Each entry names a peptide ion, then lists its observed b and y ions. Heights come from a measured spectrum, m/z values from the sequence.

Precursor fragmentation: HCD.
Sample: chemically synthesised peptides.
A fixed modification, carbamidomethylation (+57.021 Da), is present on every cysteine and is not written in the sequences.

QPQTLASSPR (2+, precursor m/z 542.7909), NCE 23
226.119	1	b2
272.172	12	y2
359.204	21	y3
430.235	13	y8++
446.236	46	y4
478.762	6	y9++
517.273	100	y5
630.357	22	y6
731.405	17	y7
859.463	10	y8

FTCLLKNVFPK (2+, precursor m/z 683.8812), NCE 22
147.113	6	y1
244.166	100	y2
249.123	7	b2
391.234	15	y3
409.154	9	b3
490.302	3	y4
522.238	13	b4
559.823	41	y9++
604.345	14	y5
610.347	13	y10++
635.322	15	b5
732.440	26	y6
763.417	3	b6
845.524	13	y7
877.460	3	b7
958.608	11	y8
976.528	23	b8
1118.639	10	y9
1123.597	69	b9

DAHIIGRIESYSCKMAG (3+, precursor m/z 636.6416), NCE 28
136.075	23	imm. Y
147.076	12	y2
187.071	15	b2
278.117	17	y3
324.130	100	b3
382.214	5	b7++
437.214	42	b4
503.277	16	b9++
546.793	15	b10++
550.298	15	b5
628.325	23	b11++
653.275	5	y6
671.841	19	b12++
679.813	26	y12++
736.355	77	y13++
751.856	12	b13++
792.897	67	y14++
815.904	19	b14++
861.427	12	y15++

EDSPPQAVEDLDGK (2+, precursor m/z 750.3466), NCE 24
204.134	5	y2
245.077	3	b2
319.161	4	y3
332.109	3	b3
429.162	1	b4
432.245	3	y4
536.269	4	y10++
547.272	4	y5
584.796	100	y11++
628.312	20	y12++
654.273	1	b6
676.315	13	y6
725.310	3	b7
775.383	10	y7
824.378	2	b8
846.420	11	y8
974.479	3	y9
1071.532	19	y10
1168.584	7	y11
1255.616	1	y12

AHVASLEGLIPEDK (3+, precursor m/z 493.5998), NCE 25
147.113	2	y1
209.103	3	b2
244.621	6	y4++
262.140	12	y2
301.163	5	y5++
308.172	4	b3
354.687	4	b7++
379.209	4	b4
383.198	6	b8++
391.182	2	y3
439.740	4	b9++
466.241	9	b5
488.235	100	y4
579.325	12	b6
601.319	23	y5
708.367	7	b7
714.403	3	y6
765.389	39	b8
771.425	20	y7
878.473	32	b9
900.467	2	y8

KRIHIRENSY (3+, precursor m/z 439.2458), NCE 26
182.081	64	y1
268.177	15	b4++
269.113	14	y2
324.719	6	b5++
402.769	5	b6++
467.291	6	b7++
524.312	67	b8++
535.346	4	b4
567.828	100	b9++
594.318	5	y9++
668.300	13	y5
781.384	15	y6

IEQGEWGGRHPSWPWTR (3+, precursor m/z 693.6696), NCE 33
175.119	24	y1
243.134	40	b2
276.167	2	y2
371.193	8	b3
428.214	2	b4
462.246	2	y3
557.257	2	b5
559.299	38	y4
611.815	3	y9++
640.326	9	y10++
667.815	2	b12++
668.837	42	y11++
745.378	17	y5
761.876	71	y12++
826.397	20	y13++
832.410	10	y6
854.908	100	y14++
902.421	3	b15++
918.938	96	y15++
929.463	27	y7
983.459	66	y16++
1013.480	6	b9
1066.522	10	y8
1150.539	8	b10

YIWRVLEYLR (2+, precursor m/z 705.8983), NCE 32
175.119	100	y1
277.155	21	b2
288.203	9	y2
451.266	58	y3
474.785	5	y7++
567.825	14	y8++
580.309	14	y4
619.335	12	b4
693.393	25	y5
792.461	44	y6
831.488	14	b6
960.530	77	b7
1123.594	39	b8
1236.678	44	b9

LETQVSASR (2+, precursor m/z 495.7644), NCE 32
175.119	6	y1
243.134	44	b2
262.151	6	y2
324.177	2	y6++
333.188	8	y3
344.182	6	b3
374.701	5	y7++
420.220	60	y4
472.240	2	b4
519.289	61	y5
647.347	27	y6
729.378	3	b7
748.395	100	y7
877.437	18	y8

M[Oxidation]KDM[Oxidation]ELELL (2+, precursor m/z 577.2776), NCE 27
132.102	20	y1
245.186	40	y2
276.138	3	b2
334.125	4	b5++
374.229	2	y3
390.667	13	b6++
391.165	4	b3
455.188	28	b7++
511.730	8	b8++
538.200	3	b4
667.243	16	b5
780.327	21	b6
909.369	100	b7
1022.453	21	b8

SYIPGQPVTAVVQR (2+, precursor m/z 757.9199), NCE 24
251.103	18	b2
364.187	5	b3
402.246	2	y3
499.293	1	y9++
501.314	1	y4
572.352	1	y5
576.330	100	y11++
632.872	12	y12++
646.320	5	b6
673.399	3	y6
869.520	29	y8
1054.600	2	y10
1151.653	24	y11

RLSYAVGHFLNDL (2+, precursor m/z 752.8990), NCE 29
132.102	4	y1
247.129	3	y2
270.192	2	b2
357.224	4	b3
361.172	11	y3
442.741	100	b8++
474.256	4	y4
516.275	90	b9++
520.288	5	b4
572.817	42	b10++
591.325	14	b5
621.324	11	y5
629.838	39	b11++
687.352	92	b12++
690.393	30	b6
747.415	33	b7
758.383	4	y6
815.405	17	y7
884.474	44	b8
914.473	3	y8
1031.542	18	b9
1144.626	8	b10